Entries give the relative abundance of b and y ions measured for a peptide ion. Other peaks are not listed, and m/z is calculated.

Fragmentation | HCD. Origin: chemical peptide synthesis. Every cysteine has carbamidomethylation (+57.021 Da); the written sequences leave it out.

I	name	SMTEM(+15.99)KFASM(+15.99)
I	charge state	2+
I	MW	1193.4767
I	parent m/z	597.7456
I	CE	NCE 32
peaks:
166.053|100 [y1]
253.085|74 [y2]
219.080|53 [b2]
746.321|43 [y6]
976.411|40 [y8]
599.286|34 [y5]
875.364|19 [y7]
320.127|17 [b3]
324.122|11 [y3]
471.191|10 [y4]
942.406|8 [b8]
871.369|7 [b7]
488.709|6 [y8(2+)]
438.186|4 [y7(2+)]
449.170|3 [b4]
596.205|3 [b5]

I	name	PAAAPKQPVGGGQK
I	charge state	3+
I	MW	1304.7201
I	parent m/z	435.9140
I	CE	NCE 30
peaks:
642.357|100 [y7]
446.236|49 [y5]
311.171|26 [b4]
169.097|25 [b2]
321.682|23 [y7(2+)]
498.285|23 [y10(2+)]
240.134|22 [b3]
545.304|17 [y6]
536.319|15 [b6]
604.841|14 [y13(2+)]
408.224|9 [b5]
569.322|9 [y12(2+)]
332.692|8 [b7(2+)]
147.113|7 [y1]
195.111|6 [y4(2+)]
389.214|6 [y4]
533.804|6 [y11(2+)]
664.378|6 [b7]
381.219|5 [b8(2+)]
770.416|5 [y8]
995.563|4 [y10]
268.663|3 [b6(2+)]
275.171|3 [y2]
332.193|3 [y3]
449.759|2 [y9(2+)]
430.753|1 [b9(2+)]
898.510|1 [y9]

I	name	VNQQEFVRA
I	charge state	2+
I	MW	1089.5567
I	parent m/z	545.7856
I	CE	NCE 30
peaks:
877.453|100 [y7]
749.394|82 [y6]
621.336|80 [y5]
492.293|57 [y4]
246.156|54 [y2]
214.119|44 [b2]
345.224|29 [y3]
342.177|23 [b3]
496.251|20 [y8(2+)]
991.496|20 [y8]
439.230|16 [y7(2+)]
501.262|4 [b8(2+)]
599.278|3 [b5]
746.347|2 [b6]

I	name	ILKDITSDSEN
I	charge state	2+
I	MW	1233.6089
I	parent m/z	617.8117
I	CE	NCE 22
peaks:
583.381|100 [b5]
133.061|98 [y1]
551.785|97 [b10(2+)]
227.175|71 [b2]
684.429|66 [b6]
1102.563|64 [b10]
652.242|62 [y6]
1008.448|57 [y9]
551.194|44 [y5]
886.488|39 [b8]
973.520|29 [b9]
487.264|28 [b9(2+)]
349.135|27 [y3]
771.461|21 [b7]
262.103|20 [y2]
470.297|17 [b4]
464.162|15 [y4]
1121.532|13 [y10]
355.270|12 [b3]
880.353|10 [y8]
443.748|9 [b8(2+)]
561.270|9 [y10(2+)]
765.326|4 [y7]

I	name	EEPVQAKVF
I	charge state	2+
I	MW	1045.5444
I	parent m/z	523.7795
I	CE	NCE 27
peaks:
394.737|100 [y7(2+)]
788.466|18 [y7]
259.092|13 [b2]
592.345|13 [y5]
166.086|11 [y1]
464.287|9 [y4]
393.250|5 [y3]
265.155|4 [y2]
691.414|4 [y6]
881.473|2 [b8]

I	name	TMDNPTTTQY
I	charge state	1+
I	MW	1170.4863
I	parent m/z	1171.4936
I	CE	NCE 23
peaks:
710.336|100 [y6]
990.420|67 [b9]
862.361|54 [b8]
761.313|52 [b7]
660.266|32 [b6]
824.378|17 [y7]
462.165|9 [b4]
559.218|7 [b5]
939.405|7 [y8]
512.235|3 [y4]
310.140|2 [y2]
411.187|2 [y3]

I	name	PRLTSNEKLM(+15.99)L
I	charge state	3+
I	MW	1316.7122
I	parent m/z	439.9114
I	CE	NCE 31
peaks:
254.161|100 [b2]
520.298|95 [b9(2+)]
555.325|70 [b5]
468.293|68 [b4]
798.410|55 [b7]
669.368|50 [b6]
132.102|49 [y1]
234.650|40 [b4(2+)]
367.245|34 [b3]
279.137|26 [y2]
649.359|26 [y5]
392.221|20 [y3]
463.756|20 [b8(2+)]
763.402|17 [y6]
926.505|16 [b8]
335.188|15 [b6(2+)]
184.126|13 [b3(2+)]
399.709|10 [b7(2+)]
850.434|9 [y7]
278.166|7 [b5(2+)]
593.816|7 [b10(2+)]

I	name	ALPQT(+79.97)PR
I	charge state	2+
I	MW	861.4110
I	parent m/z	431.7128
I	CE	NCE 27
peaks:
339.652|100 [y5(2+)]
678.297|52 [y5]
272.172|37 [y2]
185.128|12 [b2]
453.186|3 [y3]
175.119|2 [y1]

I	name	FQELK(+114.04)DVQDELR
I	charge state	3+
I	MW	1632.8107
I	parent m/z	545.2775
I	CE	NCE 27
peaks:
660.331|100 [y5]
532.273|82 [y4]
276.134|66 [b2]
558.786|45 [y8(2+)]
874.427|40 [y7]
615.328|35 [y9(2+)]
679.849|34 [y10(2+)]
875.426|25 [b6]
405.177|24 [b3]
759.400|21 [y6]
288.203|20 [y2]
417.246|20 [y3]
760.399|15 [b5]
518.261|12 [b4]
175.119|11 [y1]
330.669|9 [y5(2+)]
438.217|9 [b6(2+)]
380.203|8 [y6(2+)]
487.751|8 [b7(2+)]
743.878|6 [y11(2+)]
380.703|5 [b5(2+)]
974.494|4 [b7]
1116.564|4 [y8]
551.780|3 [b8(2+)]
437.717|1 [y7(2+)]
609.293|1 [b9(2+)]